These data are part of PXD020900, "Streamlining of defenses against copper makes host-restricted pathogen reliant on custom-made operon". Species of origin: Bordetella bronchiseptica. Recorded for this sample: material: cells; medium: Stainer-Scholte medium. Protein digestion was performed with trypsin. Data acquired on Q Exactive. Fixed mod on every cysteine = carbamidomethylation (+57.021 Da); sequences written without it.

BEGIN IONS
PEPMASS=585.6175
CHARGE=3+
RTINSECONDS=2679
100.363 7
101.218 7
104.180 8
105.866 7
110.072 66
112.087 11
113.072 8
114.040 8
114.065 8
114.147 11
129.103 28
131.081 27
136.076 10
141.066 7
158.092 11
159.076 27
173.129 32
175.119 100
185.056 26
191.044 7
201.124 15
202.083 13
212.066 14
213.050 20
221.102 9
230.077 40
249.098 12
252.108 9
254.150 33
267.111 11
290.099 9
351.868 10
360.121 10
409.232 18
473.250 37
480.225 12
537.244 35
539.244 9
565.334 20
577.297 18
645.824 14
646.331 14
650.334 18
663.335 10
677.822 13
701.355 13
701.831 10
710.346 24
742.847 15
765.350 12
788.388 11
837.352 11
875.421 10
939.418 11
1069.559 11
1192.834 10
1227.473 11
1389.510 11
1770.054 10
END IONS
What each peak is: [(175.119, "y1"), (409.232, "y3"), (565.334, "y4"), (677.822, "y10²⁺"), (159.076, "b2"), (158.092, "y1-NH3"), (663.335, "y5-NH3"), (645.824, "y10-CH4SO²⁺"), (141.066, "b2-H2O"), (254.150, "b3-H2O"), (131.081, "a2"), (110.072, "immonium H"), (112.087, "immonium R-NH3"), (136.076, "immonium Y"), (646.331, "y10-CH4SO²⁺ M+1")]
Putative peptide: ASIEHNM[+15.9949]LYDRPHR, probable
Chemical formula: C74H115N25O23S | Bond coverage: 5 of 13 | Protein: Histidine--tRNA ligase (hisS, Q7WHN1) | Residues: 95-108 | Measured neutral mass: 1753.831 Da | Residues the ladder does not order: A1-S2, I3-E4, H5-D10, P12-H13
Further peaks fit a co-eluting peptide: DNSSDLGGTM[+15.9949]R (2+, m/z 584.75): b2 230.077, y4 480.225, y5 537.244, y6 650.334, y9 939.418